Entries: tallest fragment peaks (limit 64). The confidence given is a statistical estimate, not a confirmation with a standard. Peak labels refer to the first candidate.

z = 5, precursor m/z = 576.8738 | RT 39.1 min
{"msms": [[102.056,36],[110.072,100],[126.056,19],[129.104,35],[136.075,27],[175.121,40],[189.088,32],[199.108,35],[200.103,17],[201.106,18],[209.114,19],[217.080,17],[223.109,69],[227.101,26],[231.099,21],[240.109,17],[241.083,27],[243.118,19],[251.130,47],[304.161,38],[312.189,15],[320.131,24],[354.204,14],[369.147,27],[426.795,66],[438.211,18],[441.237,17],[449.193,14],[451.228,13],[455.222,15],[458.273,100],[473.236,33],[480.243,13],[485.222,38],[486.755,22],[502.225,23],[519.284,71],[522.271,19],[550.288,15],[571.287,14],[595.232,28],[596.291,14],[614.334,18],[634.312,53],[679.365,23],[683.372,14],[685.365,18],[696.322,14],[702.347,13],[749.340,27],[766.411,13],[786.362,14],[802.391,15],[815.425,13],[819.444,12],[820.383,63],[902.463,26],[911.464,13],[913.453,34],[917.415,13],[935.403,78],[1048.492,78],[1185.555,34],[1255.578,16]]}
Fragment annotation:
* 175.121 = y1 +R
* 304.161 = y2 +E
* 519.284 = y4 +SK
* 634.312 = y5 +D
* 749.340 = y6 +D
* 820.383 = y7 +A
* 935.403 = y8 +D
* 1048.492 = y9 +L
* 1185.555 = y10 +H
* 217.080 = b2 +SE
* 473.236 = b5 +GKA
* 683.372 = b7 +PL
* 913.453 = b9 +TE
* 455.222 = b5-H2O
* 766.411 = b8-H2O
* 189.088 = a2
* 441.237 = int(PLTE)
* 102.056 = immonium E
* 110.072 = immonium H
Peptide call: SEGKAPLTEVPEEEQAHLDADDSKER (99%)
Elemental formula: C119H190N34O49; Calculated mass: 2879.3421 Da; Bonds covered: 13 of 25; From protein: Pyruvate carboxylase (Cgl0689, H7C7K2); Species: Corynebacterium glutamicum; Neutral mass: 2879.333 Da

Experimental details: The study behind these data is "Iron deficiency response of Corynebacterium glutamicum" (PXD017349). The sample was taken from Corynebacterium glutamicum ATCC 13032. Experimental condition: strain: ATCC 13032; genotype: wild type; material: cells; medium: glucose minimal medium; time: late exponential phase; treatment: regular iron; dose: 36 µM iron. Digest: trypsin. MS instrument: TripleTOF 6600.